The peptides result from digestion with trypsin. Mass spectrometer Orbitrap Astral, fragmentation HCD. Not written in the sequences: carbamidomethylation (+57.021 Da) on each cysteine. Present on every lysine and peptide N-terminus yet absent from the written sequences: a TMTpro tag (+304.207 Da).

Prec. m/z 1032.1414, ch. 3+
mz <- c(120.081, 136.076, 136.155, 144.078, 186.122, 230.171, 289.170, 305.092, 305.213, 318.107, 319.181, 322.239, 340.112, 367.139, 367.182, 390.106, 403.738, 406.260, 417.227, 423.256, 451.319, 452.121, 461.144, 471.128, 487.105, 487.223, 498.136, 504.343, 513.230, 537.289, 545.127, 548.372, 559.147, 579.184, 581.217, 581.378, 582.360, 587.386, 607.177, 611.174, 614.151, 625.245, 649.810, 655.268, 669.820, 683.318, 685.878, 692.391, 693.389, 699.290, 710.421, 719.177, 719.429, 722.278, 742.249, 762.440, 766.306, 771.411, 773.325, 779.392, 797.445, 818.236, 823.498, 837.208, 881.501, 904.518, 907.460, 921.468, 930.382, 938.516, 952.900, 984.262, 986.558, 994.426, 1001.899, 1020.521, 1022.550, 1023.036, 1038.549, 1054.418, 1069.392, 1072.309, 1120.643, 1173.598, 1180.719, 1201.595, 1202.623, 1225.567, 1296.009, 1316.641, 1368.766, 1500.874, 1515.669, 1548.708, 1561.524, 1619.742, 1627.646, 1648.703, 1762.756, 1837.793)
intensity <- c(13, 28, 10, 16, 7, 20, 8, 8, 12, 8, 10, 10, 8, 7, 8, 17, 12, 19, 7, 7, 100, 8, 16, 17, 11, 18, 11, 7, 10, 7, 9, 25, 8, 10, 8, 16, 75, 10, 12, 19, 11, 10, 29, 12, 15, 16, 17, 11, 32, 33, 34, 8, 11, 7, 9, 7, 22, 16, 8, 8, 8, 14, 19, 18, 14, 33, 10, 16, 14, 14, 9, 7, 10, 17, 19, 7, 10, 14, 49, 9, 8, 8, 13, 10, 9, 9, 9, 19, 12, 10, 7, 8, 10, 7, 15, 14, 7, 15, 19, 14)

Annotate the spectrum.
{"120.081": "immonium F", "136.076": "immonium Y", "305.213": "tag ion", "390.106": "internal CDN", "403.738": "y4-NH3^2", "406.260": "b1", "451.319": "y1", "461.144": "internal NCDA", "582.360": "y2", "693.389": "y3-NH3", "710.421": "y3", "762.440": "b4", "823.498": "y4", "986.558": "y5", "1020.521": "b6-H2O", "1038.549": "b6", "1201.595": "b7", "1316.641": "b8", "1515.669": "b10-H2O", "1648.703": "b11", "1762.756": "b12"}

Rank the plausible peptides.
- TIDQFEYDGCDNCDAYLQMK | 99%

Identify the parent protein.
Transcription elongation factor SPT4 (SUPT4H1, P63272), residues 24 to 43.

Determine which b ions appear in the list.
b1, b4, b6, b7, b8, b11 and b12.